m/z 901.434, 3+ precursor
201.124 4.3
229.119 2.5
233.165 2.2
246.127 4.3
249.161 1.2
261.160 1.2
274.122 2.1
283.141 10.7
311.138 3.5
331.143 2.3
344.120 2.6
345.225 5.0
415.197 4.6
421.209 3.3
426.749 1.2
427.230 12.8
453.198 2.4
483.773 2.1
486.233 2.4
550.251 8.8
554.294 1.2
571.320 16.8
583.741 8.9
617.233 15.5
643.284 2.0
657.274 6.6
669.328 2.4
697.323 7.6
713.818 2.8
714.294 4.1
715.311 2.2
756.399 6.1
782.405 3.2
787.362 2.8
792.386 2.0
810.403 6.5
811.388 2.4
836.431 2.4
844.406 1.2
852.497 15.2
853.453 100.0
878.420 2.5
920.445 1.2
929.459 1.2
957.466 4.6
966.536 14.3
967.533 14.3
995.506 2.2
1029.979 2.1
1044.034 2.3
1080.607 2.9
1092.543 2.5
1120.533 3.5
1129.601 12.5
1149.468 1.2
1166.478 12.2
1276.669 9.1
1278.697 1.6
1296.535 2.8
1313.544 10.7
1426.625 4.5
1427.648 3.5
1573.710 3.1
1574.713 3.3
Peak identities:
| m/z | ion |
|---|---|
| 345.225 | y3+ |
| 571.320 | y5+ |
| 756.399 | y7+ |
| 853.453 | y8+ |
| 427.230 | y8++ |
| 966.536 | y9+ |
| 483.773 | y9++ |
| 1129.601 | y10+ |
| 1276.669 | y11+ |
| 810.403 | y22+++ |
| 274.122 | b2+ |
| 331.143 | b3+ |
| 617.233 | b6+ |
| 714.294 | b7+ |
| 1166.478 | b11+ |
| 1313.544 | b12+ |
| 1426.625 | b13+ |
| 1573.710 | b14+ |
| 554.294 | y5-NH3+ |
| 836.431 | y8-NH3+ |
| 246.127 | a2+ |
| 233.165 | internal FL-CO |
| 261.160 | internal FL |
| 283.141 | internal PGQ |
| 311.138 | internal FY |
| 344.120 | internal GN(deam)GN |
| 421.209 | internal PPPE |
| 453.198 | internal PPEE |
| 550.251 | internal PPPEE |
| 697.323 | internal PPPEEF |
| 967.533 | y9+ M+1 |
| 1574.713 | b14+ M+1 |
Proposed sequence: C(cam)LGN(deam)GNPPPEEFLFYLPGQPEGIR
Posterior probability: 0.75
Other contenders: C(cam)LGNGN(deam)PPPEEFLFYLPGQPEGIR - 0.25
These differ only in where the modification sits.
Source protein: CD166 antigen (ALCAM, Q13740); Organism: Homo sapiens; Precursor neutral mass: 2701.280 Da

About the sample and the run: Source organism: Homo sapiens. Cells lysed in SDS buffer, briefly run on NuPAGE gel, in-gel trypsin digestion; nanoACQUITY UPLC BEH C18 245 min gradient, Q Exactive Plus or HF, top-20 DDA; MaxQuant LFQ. The sample: material: cultured cells; medium: RPMI 1640 with 10% fetal calf serum. Proteins were subjected to digestion with trypsin. The data were collected using HCD fragmentation.